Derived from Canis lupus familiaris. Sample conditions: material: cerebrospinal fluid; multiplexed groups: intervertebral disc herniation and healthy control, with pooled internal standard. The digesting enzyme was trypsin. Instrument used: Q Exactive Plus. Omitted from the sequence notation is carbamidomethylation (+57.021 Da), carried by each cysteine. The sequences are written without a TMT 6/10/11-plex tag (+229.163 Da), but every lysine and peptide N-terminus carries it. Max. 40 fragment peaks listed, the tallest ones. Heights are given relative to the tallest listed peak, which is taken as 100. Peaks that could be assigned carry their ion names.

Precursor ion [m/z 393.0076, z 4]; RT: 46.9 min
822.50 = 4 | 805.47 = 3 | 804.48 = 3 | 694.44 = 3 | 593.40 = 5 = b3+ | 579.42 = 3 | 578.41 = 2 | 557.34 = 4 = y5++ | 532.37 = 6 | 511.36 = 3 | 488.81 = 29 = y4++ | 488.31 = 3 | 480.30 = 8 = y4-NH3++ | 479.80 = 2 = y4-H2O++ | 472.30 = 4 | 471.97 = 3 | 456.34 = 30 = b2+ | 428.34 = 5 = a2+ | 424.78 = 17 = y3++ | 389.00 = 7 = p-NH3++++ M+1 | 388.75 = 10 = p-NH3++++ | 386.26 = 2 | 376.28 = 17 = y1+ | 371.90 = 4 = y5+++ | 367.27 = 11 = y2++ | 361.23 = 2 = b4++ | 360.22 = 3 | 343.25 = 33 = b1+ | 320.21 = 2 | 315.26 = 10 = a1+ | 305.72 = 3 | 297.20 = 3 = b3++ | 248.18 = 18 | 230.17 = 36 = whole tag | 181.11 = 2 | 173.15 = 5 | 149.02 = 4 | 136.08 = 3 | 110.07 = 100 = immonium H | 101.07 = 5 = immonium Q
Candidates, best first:
#1 LIHQDKK	99%
Share of listed intensity explained: 81%
Cleavages seen: 6 of 6
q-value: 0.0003
Neutral mass: 1568.001 Da
Order not fixed by the main ion series: none